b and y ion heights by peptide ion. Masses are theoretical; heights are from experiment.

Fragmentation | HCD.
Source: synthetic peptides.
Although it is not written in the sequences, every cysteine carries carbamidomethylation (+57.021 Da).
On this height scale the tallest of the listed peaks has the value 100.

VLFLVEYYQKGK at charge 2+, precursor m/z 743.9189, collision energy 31
[
147.113: 3 y1+
204.134: 17 y2+
213.160: 97 b2+
332.229: 28 y3+
360.228: 95 b3+
393.711: 1 y6++
458.232: 2 y7++
460.288: 16 y4+
473.312: 27 b4+
507.766: 14 y8++
564.308: 20 y9++
572.381: 6 b5+
623.351: 24 y5+
637.843: 56 y10++
694.385: 20 y11++
701.423: 5 b6+
786.414: 41 y6+
864.487: 3 b7+
915.457: 88 y7+
1014.525: 100 y8+
1027.550: 1 b8+
1127.609: 50 y9+
1274.678: 48 y10+
1340.725: 1 b11+
1387.762: 2 y11+
]

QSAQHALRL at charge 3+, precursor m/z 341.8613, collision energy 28
[
132.102: 6 y1+
287.135: 5 b3+
288.203: 19 y2+
305.195: 53 y5++
369.224: 6 y6++
401.287: 41 y3+
404.743: 30 y7++
448.259: 22 y8++
472.324: 100 y4+
609.383: 60 y5+
737.442: 7 y6+
]

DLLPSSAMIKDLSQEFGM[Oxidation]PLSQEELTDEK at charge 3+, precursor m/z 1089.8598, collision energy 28
[
147.113: 15 y1+
229.118: 100 b2+
276.155: 18 y2+
342.202: 14 b3+
391.182: 14 y3+
492.230: 22 y4+
605.314: 16 y5+
613.319: 13 b6+
644.817: 37 y11++
734.357: 12 y6+
815.397: 10 b8+
820.380: 5 y14++
863.399: 17 y7+
916.959: 4 b17++
928.481: 9 b9+
990.476: 4 b18++
991.458: 10 y8+
1078.490: 60 y9+
1170.549: 5 y20++
1191.574: 10 y10+
1288.627: 97 y11+
1371.719: 7 b13+
1463.688: 18 y26++
1492.684: 15 y13+
1576.772: 6 y28++
1639.752: 7 y14+
]

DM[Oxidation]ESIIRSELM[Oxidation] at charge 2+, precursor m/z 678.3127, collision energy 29
[
166.053: 100 y1+
263.070: 51 b2+
279.137: 41 y2+
392.112: 25 b3+
479.144: 15 b4+
539.248: 7 b9++
651.313: 36 y5+
764.397: 60 y6+
861.413: 10 b7+
877.481: 30 y7+
964.513: 42 y8+
1077.488: 29 b9+
1093.556: 45 y9+
1190.572: 20 b10+
]

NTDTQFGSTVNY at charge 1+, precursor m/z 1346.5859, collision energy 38
[
216.098: 100 b2+
296.124: 7 y2+
331.125: 26 b3+
432.173: 40 b4+
560.231: 11 b5+
707.299: 8 b6+
]

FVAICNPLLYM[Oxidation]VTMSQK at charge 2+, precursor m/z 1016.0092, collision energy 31
[
147.113: 5 y1+
247.144: 70 b2+
275.171: 7 y2+
318.181: 100 b3+
362.203: 22 y3+
431.265: 16 b4+
493.244: 15 y4+
594.292: 23 y5+
663.843: 26 y11++
693.360: 19 y6+
840.395: 20 y7+
1003.459: 53 y8+
1116.543: 30 y9+
1229.627: 10 y10+
1326.680: 77 y11+
1600.753: 31 y13+
1713.837: 7 y14+
]

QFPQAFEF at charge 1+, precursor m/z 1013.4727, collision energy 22
[
276.134: 1 b2+
373.187: 3 b3+
501.246: 4 b4+
572.283: 13 b5+
719.351: 17 b6+
738.346: 100 y6+
848.394: 18 b7+
885.414: 3 y7+
]

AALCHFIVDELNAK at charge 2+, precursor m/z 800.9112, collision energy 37
[
143.081: 24 b2+
147.113: 61 y1+
218.150: 74 y2+
256.166: 27 b3+
332.193: 55 y3+
416.196: 5 b4+
445.277: 31 y4+
456.742: 2 b8++
514.255: 6 b9++
553.255: 48 b5+
574.320: 25 y5+
593.317: 11 y10++
673.332: 17 y11++
689.346: 25 y6+
700.324: 100 b6+
729.874: 2 y12++
788.415: 29 y7+
813.408: 52 b7+
901.499: 27 y8+
912.476: 20 b8+
1027.503: 32 b9+
1048.567: 29 y9+
1156.546: 39 b10+
1185.626: 14 y10+
1269.630: 8 b11+
1345.657: 3 y11+
1383.673: 5 b12+
]